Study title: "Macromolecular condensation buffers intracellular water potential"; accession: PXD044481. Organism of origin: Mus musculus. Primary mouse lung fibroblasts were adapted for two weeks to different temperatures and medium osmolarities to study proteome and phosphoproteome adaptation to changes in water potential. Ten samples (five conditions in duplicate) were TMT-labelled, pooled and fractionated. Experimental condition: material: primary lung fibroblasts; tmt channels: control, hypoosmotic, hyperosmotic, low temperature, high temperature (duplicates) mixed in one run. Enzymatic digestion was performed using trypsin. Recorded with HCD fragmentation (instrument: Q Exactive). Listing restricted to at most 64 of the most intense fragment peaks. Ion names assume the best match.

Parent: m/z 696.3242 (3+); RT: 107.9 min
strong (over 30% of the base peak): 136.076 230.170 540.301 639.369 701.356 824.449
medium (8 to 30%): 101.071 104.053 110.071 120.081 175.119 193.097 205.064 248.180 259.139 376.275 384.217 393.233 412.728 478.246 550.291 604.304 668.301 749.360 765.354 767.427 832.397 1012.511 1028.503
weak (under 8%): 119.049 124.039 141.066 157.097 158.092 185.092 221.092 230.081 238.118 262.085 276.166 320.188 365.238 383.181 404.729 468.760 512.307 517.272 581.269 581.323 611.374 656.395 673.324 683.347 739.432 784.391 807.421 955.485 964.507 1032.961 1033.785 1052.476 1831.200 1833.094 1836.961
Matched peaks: 101.07 [Q immonium] | 104.05 [M immonium] | 120.08 [F immonium] | 136.08 [Y immonium] | 157.10 [int(PS-CO)] | 158.09 [y1-NH3] | 175.12 [y1] | 185.09 [int(PS)] | 193.10 [int(GY-CO)] | 221.09 [int(GY)] | 230.17 [intact tag] | 259.14 [y2-NH3] | 276.17 [y2] | 365.24 [a1] | 383.18 [y7²⁺] | 393.23 [b1] | 512.31 [a2] | 517.27 [y5-CH4SO] | 540.30 [b2] | 581.27 [y5] | 604.30 [y6-CH4SO] | 611.37 [a3] | 639.37 [b3] | 668.30 [y6] | 701.36 [y7-CH4SO] | 739.43 [a4] | 765.35 [y7] | 767.43 [b4] | 807.42 [b5-NH3] | 824.45 [b5] | 955.49 [b6] | 1012.51 [b7]
First choice: (+229.16)-YFVQGMGYM(+15.99)PSASM(+15.99)TR, probability 99%
Modifications: a TMT 6/10/11-plex tag on the N-terminus, oxidation on M9 and oxidation on M14
Chemical formula: C88[13C]4H140N21[15N]O27S3
Bonds covered: 12 of 15
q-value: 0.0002
Stretches of unproven order: Y8-M9, A12-M14